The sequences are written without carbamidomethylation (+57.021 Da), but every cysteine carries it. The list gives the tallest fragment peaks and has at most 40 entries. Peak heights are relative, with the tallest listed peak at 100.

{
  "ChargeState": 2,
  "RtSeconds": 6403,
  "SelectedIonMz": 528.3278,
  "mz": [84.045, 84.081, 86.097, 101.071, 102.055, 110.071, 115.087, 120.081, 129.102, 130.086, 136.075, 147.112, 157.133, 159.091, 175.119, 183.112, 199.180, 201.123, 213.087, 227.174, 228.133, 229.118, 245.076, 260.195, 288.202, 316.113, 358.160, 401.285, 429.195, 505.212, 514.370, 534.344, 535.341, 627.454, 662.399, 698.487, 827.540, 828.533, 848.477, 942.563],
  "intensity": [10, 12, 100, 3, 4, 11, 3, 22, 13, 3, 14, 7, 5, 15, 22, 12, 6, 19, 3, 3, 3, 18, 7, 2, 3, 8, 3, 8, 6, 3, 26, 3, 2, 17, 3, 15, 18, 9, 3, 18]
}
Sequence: LDEAILLLR (confidence 99%)
Modifications: none; Elemental formula: C48H86N12O14; Monoisotopic mass: 1054.6386 Da; Precursor mass error: +2.3 ppm; Explained intensity: 67%; Cleavages seen: 8 of 8; Source protein: Pentatricopeptide repeat-containing protein (MEDL_7014, A0A8S3QDA2); Location: 219-227; Protein's organism: Mytilus edulis; Precursor neutral mass: 1054.641 Da
Assignments:
| m/z | ion |
|---|---|
| 175.119 | y1 |
| 288.202 | y2 |
| 401.285 | y3 |
| 514.370 | y4 |
| 627.454 | y5 |
| 698.487 | y6 |
| 827.540 | y7 |
| 942.563 | y8 |
| 229.118 | b2 |
| 358.160 | b3 |
| 429.195 | b4 |
| 201.123 | a2 |
| 199.180 | int IL-CO |
| 227.174 | int IL |
| 245.076 | int DE |
| 316.113 | int DEA |
| 84.045 | E-H2O immonium |
| 86.097 | L/I immonium |
| 102.055 | E immonium |

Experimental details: The specimen is from Mytilus edulis. The study tests how isolated mitochondria of the blue mussel respond to acute hypoxia-reoxygenation stress (10 min anoxia then 15 min reoxygenation) compared with normoxic controls. Enriched mitochondrial phosphoproteins were analysed by label-free LC-MS/MS in five biological replicates per condition. Sample details: material: digestive gland mitochondria; extract: phosphoprotein enrichment; treatment: hypoxia-reoxygenation (10 min anoxia, 15 min reoxygenation). The digest was prepared with trypsin. The mass spectrometer was Q Exactive.